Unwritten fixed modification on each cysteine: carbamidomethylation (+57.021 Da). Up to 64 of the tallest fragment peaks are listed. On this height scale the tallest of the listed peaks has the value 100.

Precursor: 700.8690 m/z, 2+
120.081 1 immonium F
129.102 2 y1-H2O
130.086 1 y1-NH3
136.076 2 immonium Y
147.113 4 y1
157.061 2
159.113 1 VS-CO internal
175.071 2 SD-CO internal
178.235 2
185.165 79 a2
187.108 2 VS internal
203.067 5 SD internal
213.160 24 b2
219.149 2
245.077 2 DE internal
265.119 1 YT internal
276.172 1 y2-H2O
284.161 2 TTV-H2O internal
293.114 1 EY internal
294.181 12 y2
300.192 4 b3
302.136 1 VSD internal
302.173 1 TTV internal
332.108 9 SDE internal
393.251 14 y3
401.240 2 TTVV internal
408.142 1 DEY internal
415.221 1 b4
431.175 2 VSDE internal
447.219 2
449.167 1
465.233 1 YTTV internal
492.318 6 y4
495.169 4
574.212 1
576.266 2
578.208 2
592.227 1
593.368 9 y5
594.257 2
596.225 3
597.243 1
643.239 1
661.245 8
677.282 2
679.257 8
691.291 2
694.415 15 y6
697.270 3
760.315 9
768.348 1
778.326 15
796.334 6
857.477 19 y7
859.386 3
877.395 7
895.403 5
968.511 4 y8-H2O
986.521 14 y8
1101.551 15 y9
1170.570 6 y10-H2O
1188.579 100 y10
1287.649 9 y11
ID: LVSDEYTTVVFK
Confidence: secure
Modifications: none; Formula: C65H101N13O21; Monoisotopic mass: 1399.7235 Da; Precursor mass error: -0.0 ppm; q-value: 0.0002; From protein: DnaJ homolog subfamily C member 10 (LOC113497229, A0A7E5VWJ3); Residues: 858-869; Observed mass: 1399.723 Da; Order not fixed by the main ion series: none

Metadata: Species listed for the study: Spodoptera frugiperda and Trichoplusia ni. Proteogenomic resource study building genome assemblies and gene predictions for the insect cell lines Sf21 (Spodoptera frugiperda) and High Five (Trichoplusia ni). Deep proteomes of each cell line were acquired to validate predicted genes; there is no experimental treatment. Sample details: strain: High Five; material: cells; extract: tryptic peptides, high pH reversed-phase prefractionated; method: MaxQuant Andromeda peak list, HCD FTMS. Cleavage enzyme: trypsin. Fragments with a clear isotope pattern were recalculated as singly charged ions.